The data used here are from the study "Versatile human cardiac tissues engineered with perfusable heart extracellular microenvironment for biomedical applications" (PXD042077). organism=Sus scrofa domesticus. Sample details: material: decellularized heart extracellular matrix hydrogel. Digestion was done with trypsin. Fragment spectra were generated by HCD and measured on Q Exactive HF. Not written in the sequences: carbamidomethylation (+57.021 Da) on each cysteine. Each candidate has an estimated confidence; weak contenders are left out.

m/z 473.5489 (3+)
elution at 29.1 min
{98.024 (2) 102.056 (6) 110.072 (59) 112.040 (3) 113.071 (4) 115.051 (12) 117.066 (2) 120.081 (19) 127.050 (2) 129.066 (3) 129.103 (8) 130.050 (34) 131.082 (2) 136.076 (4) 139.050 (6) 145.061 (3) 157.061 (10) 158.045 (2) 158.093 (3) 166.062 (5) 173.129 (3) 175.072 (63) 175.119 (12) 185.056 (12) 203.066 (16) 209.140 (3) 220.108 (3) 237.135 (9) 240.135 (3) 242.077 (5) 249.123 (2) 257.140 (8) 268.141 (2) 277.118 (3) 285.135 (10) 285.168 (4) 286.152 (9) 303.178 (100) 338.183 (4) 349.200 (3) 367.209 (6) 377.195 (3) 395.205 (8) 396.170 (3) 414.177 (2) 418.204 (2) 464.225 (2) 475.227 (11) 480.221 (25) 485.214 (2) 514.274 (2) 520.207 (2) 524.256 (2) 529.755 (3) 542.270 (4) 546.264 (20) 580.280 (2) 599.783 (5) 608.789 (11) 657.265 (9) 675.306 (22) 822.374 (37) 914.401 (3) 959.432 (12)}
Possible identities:
#1 DSGTVHFEAGDQR: 99%
PTMs: none
Elemental formula: C58H87N19O23
Precursor mass error: +1.9 ppm
Cleavages seen: 11 of 12
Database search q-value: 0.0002
Precursor neutral mass: 1417.625 Da
Order not fixed by the main ion series: D1-S2
What each peak is: imm E (102.056); imm H (110.072); int. SG-CO (117.066); imm F (120.081); int. SG-H2O (127.050); int. AG (129.066); int. SG (145.061); y1-NH3 (158.093); a2 (175.072); y1 (175.119); b2-H2O (185.056); b2 (203.066); int. VH-CO (209.140); int. VH (237.135); b3-H2O (242.077); int. FE-CO (249.123); int. HF-CO (257.140); int. FE (277.118); int. HF (285.135); y2-H2O (285.168); y2-NH3 (286.152); y2 (303.178); int. TVH (338.183); int. GTVH (395.205); int. HFE-H2O (396.170); int. HFE (414.177); y3 (418.204); y4 (475.227); y8(2+) (480.221); int. HFEA (485.214); y9(2+) (529.755); y5 (546.264); y10(2+) (580.280); y11-H2O(2+) (599.783); y11(2+) (608.789); y6 (675.306); y7 (822.374); y8 (959.432)